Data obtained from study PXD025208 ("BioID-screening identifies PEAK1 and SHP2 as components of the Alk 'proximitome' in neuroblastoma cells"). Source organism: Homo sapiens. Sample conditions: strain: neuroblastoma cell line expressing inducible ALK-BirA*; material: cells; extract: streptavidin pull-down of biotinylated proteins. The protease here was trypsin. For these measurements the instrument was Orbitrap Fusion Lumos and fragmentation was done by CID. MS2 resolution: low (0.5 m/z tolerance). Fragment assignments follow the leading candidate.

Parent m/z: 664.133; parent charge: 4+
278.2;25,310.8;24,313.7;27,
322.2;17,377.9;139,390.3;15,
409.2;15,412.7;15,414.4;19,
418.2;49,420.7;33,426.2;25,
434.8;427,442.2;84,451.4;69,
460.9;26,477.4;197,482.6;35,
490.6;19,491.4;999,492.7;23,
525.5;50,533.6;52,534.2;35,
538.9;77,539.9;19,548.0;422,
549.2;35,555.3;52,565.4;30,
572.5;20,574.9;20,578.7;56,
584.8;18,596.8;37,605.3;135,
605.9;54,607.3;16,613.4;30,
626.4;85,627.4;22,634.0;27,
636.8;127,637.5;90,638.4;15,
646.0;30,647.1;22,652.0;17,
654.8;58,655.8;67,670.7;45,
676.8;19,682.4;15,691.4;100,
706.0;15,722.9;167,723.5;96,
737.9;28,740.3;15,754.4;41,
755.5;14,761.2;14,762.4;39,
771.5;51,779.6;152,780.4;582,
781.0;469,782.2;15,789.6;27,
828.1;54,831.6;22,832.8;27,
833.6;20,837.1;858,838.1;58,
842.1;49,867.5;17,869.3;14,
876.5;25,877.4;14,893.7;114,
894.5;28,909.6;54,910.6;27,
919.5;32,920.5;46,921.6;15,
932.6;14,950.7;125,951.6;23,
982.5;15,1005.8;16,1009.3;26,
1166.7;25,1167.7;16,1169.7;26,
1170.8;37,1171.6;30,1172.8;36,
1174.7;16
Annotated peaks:
491.4 b6(2+)
837.1 y12(2+)
780.4 y11(2+)
434.8 b5(2+)
548.0 b7(2+)
722.9 y10(2+)
377.9 b4(2+)
605.3 b8(2+) or b14-18(3+)
636.8 y8(2+)
950.7 y14(2+) or b15-18(2+)
893.7 y13(2+)
691.4 b10(2+)
637.5 y2
626.4 b3
442.2 b1
451.4 y1
555.3 b2
920.5 y5
754.4 b4
789.6 b12(2+)
1009.3 b16(2+)
627.4 b3 13C
921.6 y5 13C
638.4 y2 13C
755.5 b4 13C
Shortlist:
* (tmtpro)-HLAQNLIDDGPVRPSVWK(tmtpro) (0.99)
Calculated mass: 2652.4997 Da
Share of listed intensity explained: 61%
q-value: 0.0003
Protein: Transient receptor potential cation channel subfamily M member 7 (TRPM7, Q96QT4)
Position in protein: 1273-1290
Neutral mass: 2652.503 Da
Residues whose order the peaks leave open: D9-G10, P11-V12, P14-V16